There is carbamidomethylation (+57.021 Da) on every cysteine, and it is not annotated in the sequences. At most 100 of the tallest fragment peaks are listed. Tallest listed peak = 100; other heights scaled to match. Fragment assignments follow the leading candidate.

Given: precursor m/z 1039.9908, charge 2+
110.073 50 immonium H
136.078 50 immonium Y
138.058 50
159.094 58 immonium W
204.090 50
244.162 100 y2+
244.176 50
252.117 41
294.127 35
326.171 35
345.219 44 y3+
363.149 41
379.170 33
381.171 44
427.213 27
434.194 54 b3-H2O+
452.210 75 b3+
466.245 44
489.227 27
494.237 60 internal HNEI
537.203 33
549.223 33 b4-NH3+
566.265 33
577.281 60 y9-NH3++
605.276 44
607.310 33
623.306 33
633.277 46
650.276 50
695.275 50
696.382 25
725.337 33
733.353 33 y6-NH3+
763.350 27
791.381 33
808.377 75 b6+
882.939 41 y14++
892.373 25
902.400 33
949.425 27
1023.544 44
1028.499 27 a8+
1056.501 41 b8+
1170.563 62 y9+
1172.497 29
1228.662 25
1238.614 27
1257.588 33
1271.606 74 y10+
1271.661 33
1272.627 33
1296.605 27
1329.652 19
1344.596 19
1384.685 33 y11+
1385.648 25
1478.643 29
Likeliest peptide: WQHNEITFCIQNYTPK (0.99)
Mods: only the fixed ones
Monoisotopic mass: 2077.9680 Da
Explained intensity: 42%
Backbone bonds with an ion: 8 of 15
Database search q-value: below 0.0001
From protein: Matrix metalloproteinase-14 (MMP14, P50281)
Location: 119-134
Order not fixed by the main ion series: W1-Q2, N4-E5, C9-Y13, P15-K16

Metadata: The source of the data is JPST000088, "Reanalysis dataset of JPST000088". The sample was sourced from Homo sapiens. Raw data were re-searched with three search engines and a combined score under target-decoy FDR control. Runs are repeated analyses of the same fibroblast line, with no experimental groups. Protease: trypsin. The spectra were recorded on TripleTOF 5600.